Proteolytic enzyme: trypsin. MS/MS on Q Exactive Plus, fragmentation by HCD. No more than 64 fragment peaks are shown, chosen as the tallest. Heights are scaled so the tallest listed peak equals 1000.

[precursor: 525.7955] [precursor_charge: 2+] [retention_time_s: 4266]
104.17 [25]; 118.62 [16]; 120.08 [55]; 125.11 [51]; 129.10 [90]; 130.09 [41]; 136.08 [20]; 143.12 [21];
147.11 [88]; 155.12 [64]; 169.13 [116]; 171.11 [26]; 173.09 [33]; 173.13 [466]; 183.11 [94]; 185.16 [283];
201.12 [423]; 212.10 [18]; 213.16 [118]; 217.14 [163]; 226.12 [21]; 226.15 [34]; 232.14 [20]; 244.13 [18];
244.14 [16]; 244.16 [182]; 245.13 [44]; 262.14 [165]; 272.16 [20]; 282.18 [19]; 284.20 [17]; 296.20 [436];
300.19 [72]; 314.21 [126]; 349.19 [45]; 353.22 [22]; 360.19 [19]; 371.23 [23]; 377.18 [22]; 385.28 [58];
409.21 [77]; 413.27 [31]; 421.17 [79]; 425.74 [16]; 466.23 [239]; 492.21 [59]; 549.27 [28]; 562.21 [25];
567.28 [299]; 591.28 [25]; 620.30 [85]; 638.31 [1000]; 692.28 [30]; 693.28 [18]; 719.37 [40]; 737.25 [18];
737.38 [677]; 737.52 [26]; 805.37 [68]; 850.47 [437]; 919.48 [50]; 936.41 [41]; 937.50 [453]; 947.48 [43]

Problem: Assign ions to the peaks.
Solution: 147.11 y1+ +K; 262.14 y2+ +D; 409.21 y3+ +F; 466.23 y4+ +G; 567.28 y5+ +T; 638.31 y6+ +A; 737.38 y7+ +V; 850.47 y8+ +L; 425.74 y8++; 937.50 y9+ +S; 201.12 b2+ +LS; 314.21 b3+ +L; 413.27 b4+ +V; 129.10 y1-H2O+; 130.09 y1-NH3+; 244.13 y2-H2O+; 549.27 y5-H2O+; 620.30 y6-H2O+; 719.37 y7-H2O+; 360.19 y7-H2O++; 919.48 y9-H2O+; 183.11 b2-H2O+; 296.20 b3-H2O+; 173.13 a2+; 385.28 a4+; 143.12 int VA-CO; 171.11 int VA; 173.09 int AT; 185.16 int LV-CO; 213.16 int LV; 272.16 int VAT; 282.18 int SLV-H2O; 284.20 int LVA; 300.19 int SLV; 371.23 int SLVA; 377.18 int ATGF; 421.17 int TGFD; 120.08 imm(F)

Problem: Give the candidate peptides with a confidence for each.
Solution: LSLVATGFDK (confidence 99%)

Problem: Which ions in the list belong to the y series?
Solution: y1, y2, y3, y4, y5, y6, y7, y8 and y9.

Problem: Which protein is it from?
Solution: Uncharacterized protein (Mp_1g20960, A0AAF6ASH0), residues 147 to 156; the same sequence is also encoded elsewhere (other genes: 1).